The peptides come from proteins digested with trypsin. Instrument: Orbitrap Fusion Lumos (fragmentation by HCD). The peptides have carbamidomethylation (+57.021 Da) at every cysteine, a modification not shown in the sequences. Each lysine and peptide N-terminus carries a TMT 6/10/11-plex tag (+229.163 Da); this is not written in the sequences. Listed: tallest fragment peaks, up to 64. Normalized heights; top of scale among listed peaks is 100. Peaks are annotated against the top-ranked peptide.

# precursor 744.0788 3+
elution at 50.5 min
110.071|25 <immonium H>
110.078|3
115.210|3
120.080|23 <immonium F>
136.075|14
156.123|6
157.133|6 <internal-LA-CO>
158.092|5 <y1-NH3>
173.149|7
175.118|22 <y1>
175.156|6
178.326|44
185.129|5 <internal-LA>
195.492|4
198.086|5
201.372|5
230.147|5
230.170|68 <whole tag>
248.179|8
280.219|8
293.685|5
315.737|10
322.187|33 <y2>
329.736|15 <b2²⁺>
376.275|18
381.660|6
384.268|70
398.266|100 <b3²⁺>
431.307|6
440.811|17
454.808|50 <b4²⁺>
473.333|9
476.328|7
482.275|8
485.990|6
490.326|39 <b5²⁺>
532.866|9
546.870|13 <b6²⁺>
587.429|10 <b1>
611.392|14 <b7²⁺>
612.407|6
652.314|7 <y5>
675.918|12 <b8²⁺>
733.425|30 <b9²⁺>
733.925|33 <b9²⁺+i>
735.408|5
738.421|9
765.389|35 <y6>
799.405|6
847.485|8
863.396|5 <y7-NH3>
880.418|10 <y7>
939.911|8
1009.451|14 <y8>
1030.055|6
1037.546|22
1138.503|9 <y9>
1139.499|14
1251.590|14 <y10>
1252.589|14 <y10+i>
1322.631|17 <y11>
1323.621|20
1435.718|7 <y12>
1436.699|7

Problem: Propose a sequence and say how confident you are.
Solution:
#1 KAHLALEEDLNSEFR: 0.99